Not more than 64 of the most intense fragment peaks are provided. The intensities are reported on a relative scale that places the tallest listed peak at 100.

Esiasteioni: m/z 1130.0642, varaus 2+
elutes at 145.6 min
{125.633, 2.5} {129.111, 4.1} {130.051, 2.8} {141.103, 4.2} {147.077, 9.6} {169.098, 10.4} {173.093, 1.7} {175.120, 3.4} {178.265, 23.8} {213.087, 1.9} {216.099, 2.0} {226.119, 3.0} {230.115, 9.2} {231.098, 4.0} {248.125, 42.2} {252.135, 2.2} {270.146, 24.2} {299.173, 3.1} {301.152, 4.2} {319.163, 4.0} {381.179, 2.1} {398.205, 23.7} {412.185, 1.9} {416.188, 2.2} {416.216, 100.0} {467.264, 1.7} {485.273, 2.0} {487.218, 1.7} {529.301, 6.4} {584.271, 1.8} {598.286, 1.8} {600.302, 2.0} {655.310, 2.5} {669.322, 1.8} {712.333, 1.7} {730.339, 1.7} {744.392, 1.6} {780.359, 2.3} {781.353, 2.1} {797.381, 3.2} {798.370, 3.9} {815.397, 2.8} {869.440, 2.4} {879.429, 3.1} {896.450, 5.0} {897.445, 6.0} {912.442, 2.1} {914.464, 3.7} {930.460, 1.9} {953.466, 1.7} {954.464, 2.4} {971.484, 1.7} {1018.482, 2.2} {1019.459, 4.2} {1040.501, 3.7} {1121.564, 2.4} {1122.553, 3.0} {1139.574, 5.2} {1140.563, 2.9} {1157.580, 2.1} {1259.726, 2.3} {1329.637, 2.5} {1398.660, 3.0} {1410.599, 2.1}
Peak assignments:
- 147.077: y(1) +Q
- 248.125: y(2) +T
- 319.163: y(3) +A
- 416.216: y(4) +P
- 529.301: y(5) +L
- 744.392: y(8) +GAS
- 299.173: b(3) +LGQ
- 485.273: b(5) +SV
- 600.302: b(6) +D
- 815.397: b(8) +NT
- 914.464: b(9) +V
- 971.484: b(10) +G
- 1157.580: b(12) +SV
- 1329.637: b(14) +GD
- 130.051: y(1)-17
- 230.115: y(2)-18
- 231.098: y(2)-17
- 301.152: y(3)-18
- 398.205: y(4)-18
- 467.264: b(5)-18
- 797.381: b(8)-18
- 798.370: b(8)-17
- 896.450: b(9)-18
- 953.466: b(10)-18
- 954.464: b(10)-17
- 1040.501: b(11)-18
- 1139.574: b(12)-18
- 1140.563: b(12)-17
- 1398.660: b(15)-18
- 141.103: int PA-28
- 169.098: int PA
- 173.093: int AT
- 216.099: int QS
- 252.135: int PAT-18
- 270.146: int PAT
Suggested sequence: LGQSVDNTVGSVGDSVGASLPATQ
Assignment confidence: 0.99
Elemental formula: C93H155N27O38
Calculated monoisotopic mass: 2258.1026 Da
Mass error: +5.0 ppm
Intensity explained: 76%
Bond coverage: 14 of 23
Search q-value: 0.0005
From protein: Hypothetical conserved protein (RHE_CH00450, Q2KD15)
Protein positions: 402-425
Order not fixed by the main ion series: L1-Q3, S4-V5, N7-T8, S11-V12, G13-D14, S15-V16, G17-S19

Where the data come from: Sample source (organism): Rhizobium etli CFN 42. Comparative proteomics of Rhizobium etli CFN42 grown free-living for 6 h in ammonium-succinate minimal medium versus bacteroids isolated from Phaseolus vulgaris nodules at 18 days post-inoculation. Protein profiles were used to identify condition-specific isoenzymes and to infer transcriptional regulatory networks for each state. Recorded for this sample: strain: CFN42; material: bacteroids from root nodules; setting: symbiosis with Phaseolus vulgaris; time: 18 days post-inoculation. The digestion used trypsin. Recorded with HCD fragmentation (instrument: LTQ).